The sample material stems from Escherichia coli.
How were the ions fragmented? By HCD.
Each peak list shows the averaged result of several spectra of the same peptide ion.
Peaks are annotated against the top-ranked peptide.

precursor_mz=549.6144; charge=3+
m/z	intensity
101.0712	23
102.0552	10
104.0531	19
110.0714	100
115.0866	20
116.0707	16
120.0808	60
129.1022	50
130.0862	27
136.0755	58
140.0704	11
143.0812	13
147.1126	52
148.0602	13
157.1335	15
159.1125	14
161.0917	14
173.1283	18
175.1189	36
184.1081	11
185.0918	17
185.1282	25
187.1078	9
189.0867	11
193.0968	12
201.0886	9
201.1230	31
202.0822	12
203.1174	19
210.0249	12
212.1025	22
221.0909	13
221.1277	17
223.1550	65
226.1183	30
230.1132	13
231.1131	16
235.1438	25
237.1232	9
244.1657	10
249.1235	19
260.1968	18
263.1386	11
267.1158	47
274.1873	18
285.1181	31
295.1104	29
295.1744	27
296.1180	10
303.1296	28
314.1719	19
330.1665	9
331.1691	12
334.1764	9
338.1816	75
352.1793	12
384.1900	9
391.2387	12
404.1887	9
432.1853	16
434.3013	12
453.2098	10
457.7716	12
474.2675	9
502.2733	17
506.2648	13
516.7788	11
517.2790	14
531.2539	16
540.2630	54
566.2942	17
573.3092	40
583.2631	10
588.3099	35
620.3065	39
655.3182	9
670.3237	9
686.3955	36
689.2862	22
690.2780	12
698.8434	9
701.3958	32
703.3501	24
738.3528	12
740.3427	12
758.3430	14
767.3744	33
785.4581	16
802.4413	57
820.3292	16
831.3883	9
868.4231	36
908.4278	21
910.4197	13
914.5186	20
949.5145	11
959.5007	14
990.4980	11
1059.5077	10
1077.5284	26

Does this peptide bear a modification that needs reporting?
Negative.

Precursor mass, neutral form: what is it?
That works out to 1645.821 Da: (m/z − 1.00728) × 3.

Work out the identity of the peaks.
mz,ion
175.12,y1+ +R
338.18,y2+ +Y
453.21,y3+ +D
566.29,y4+ +L
703.35,y5+ +H
352.18,y5++
990.50,y8+ +SSL
1077.53,y9+ +S
698.84,y12++ +GYV
831.39,b8+
1059.51,y9-H2O+
223.16,a2+
334.18,int IGY
110.07,Imm-H
136.08,Imm-Y

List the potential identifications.
HIGYVSSSLHLDYR (0.99)

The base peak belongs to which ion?
That peak, m/z 110.0714, is Imm-H: the immonium ion of histidine.

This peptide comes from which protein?
ABC transporter ATP-binding protein ModF (modF, P31060), residues 337 to 350.

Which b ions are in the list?
b8.

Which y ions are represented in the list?
y1, y2, y3, y4, y5, y8, y9 and y12.